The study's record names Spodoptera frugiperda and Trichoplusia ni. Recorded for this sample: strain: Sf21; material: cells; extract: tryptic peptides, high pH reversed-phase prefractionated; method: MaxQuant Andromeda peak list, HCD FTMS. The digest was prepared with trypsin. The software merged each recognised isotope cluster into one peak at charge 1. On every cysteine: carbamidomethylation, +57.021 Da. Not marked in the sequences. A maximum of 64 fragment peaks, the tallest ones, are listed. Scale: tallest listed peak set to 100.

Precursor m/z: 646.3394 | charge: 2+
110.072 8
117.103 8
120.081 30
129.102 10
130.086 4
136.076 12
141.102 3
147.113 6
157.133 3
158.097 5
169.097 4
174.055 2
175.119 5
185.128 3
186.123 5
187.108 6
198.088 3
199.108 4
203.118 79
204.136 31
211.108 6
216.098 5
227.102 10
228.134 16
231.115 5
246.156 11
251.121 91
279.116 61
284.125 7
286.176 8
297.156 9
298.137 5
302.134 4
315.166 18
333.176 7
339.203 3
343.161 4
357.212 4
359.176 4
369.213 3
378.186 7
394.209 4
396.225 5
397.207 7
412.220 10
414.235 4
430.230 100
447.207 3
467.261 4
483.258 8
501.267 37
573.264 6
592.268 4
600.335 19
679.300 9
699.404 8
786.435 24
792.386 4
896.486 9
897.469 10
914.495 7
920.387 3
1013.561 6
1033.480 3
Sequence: FMVQSVVAPEGK
Confidence: 99%
Elemental formula: C58H94N14O17S | Monoisotopic mass: 1290.6642 Da | Precursor mass error: +0.0 ppm | Bonds covered: 10 of 11 | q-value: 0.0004 | Observed mass: 1290.664 Da | Residues whose order the peaks leave open: F1-M2
What each peak is: [(120.081, "imm(F)"), (129.102, "y1-H2O"), (130.086, "y1-NH3"), (141.102, "int AP-CO"), (147.113, "y1"), (169.097, "int AP"), (186.123, "y2-H2O"), (187.108, "y2-NH3"), (198.088, "int QS-H2O"), (199.108, "int PE-CO"), (204.136, "y2"), (216.098, "int QS"), (227.102, "int PE"), (228.134, "int VQ"), (231.115, "int MV"), (251.121, "a2"), (279.116, "b2"), (284.125, "int PEG"), (286.176, "int SVV"), (315.166, "y3-H2O"), (333.176, "y3"), (357.212, "int SVVA"), (359.176, "int MVQ"), (378.186, "b3"), (397.207, "int VAPE"), (412.220, "y4-H2O"), (414.235, "int VQSV"), (430.230, "y4"), (483.258, "y5-H2O"), (501.267, "y5"), (600.335, "y6"), (699.404, "y7"), (786.435, "y8"), (896.486, "y9-H2O"), (897.469, "y9-NH3"), (914.495, "y9"), (1013.561, "y10")]